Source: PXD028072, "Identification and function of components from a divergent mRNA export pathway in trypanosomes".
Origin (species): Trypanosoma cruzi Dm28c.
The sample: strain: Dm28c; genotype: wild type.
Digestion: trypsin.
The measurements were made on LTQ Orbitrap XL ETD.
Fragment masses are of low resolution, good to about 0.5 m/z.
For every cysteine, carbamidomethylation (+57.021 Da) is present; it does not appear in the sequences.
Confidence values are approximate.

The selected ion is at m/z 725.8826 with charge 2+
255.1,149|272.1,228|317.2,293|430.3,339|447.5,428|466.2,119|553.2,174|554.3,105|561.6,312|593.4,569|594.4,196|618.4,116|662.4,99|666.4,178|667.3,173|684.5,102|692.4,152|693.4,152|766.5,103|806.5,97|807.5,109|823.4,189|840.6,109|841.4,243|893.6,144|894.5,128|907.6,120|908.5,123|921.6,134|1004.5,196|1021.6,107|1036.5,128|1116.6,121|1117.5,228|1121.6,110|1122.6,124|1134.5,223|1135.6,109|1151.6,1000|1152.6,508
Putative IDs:
* WIDDNTIYIGKL (99%)
Monoisotopic mass: 1449.7504 Da; Backbone bonds with an ion: 7 of 11; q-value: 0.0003; Protein match: Reiske iron-sulfur protein (TCDM_03402, V5DKE1); Residues: 286-297; Organism: Trypanosoma cruzi; Precursor neutral mass: 1449.751 Da
Assigned peaks: 272.1: a2, 317.2: y3, 430.3: y4, 593.4: y5, 594.4: y5 M+1, 807.5: y7, 841.4: b7-NH3, 921.6: y8, 1004.5: b8-NH3, 1021.6: b8, 1036.5: y9, 1116.6: b9-H2O, 1117.5: b9-NH3, 1134.5: b9, 1135.6: b9 M+1, 1151.6: y10, 1152.6: y10 M+1